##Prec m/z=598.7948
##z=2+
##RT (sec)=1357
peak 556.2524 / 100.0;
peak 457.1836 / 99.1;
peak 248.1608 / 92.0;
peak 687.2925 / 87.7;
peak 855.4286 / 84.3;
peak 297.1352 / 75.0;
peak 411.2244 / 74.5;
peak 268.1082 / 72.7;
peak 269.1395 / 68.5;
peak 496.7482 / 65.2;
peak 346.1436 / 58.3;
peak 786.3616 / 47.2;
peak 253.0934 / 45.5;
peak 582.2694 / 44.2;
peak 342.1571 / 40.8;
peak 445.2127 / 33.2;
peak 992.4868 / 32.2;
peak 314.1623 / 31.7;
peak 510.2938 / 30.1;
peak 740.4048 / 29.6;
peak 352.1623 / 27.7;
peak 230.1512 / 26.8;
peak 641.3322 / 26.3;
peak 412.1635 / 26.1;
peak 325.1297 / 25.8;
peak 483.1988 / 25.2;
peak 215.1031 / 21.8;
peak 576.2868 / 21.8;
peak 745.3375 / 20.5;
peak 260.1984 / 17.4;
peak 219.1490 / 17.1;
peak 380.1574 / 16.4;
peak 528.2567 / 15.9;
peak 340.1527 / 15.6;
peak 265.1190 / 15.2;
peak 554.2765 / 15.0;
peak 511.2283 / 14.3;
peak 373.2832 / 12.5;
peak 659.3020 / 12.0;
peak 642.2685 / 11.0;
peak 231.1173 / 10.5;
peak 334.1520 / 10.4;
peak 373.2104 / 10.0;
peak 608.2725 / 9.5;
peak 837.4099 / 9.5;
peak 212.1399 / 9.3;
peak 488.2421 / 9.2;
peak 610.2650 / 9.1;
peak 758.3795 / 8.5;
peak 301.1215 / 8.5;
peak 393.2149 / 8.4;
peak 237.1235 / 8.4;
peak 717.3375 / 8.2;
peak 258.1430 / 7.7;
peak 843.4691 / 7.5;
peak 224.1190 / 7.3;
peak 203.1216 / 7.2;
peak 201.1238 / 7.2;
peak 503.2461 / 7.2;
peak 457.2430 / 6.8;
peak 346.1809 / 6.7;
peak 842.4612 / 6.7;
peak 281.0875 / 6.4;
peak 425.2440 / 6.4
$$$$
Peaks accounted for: 556.25 is b4 | 457.18 is b3 | 248.16 is y2 | 687.29 is b5 | 855.43 is y7 | 411.22 is y3 | 496.75 is y8^2+ | 346.14 is internal DVM | 786.36 is b6 | 253.09 is internal HD | 342.16 is b2 | 445.21 is internal DVMV | 992.49 is y8 | 314.16 is a2 | 510.29 is y4 | 740.40 is y6 | 352.16 is internal HDV | 230.15 is y2-H2O | 641.33 is y5 | 215.10 is internal DV | 528.26 is a4 | 265.12 is internal YT | 659.30 is a5 | 231.12 is internal VM | 393.21 is y3-H2O | 237.12 is internal YT-CO | 203.12 is internal VM-CO
Proposed peptide: (cam)-FHDVMVYTK
Estimated probability: 90%
Mods: carbamidomethylation on the N-terminus
Formula: C55H81N13O15S
Precursor mass error: +4.6 ppm
Share of listed intensity explained: 63%
Bond coverage: 7 of 8
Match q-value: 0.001
Residues whose order the peaks leave open: T8-K9

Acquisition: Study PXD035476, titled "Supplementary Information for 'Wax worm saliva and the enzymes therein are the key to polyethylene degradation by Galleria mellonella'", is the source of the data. This one is from Galleria mellonella. Conditions of this sample: material: saliva; time: larva; medium: beeswax. The enzyme used for digestion was trypsin. Spectra from Q Exactive HF.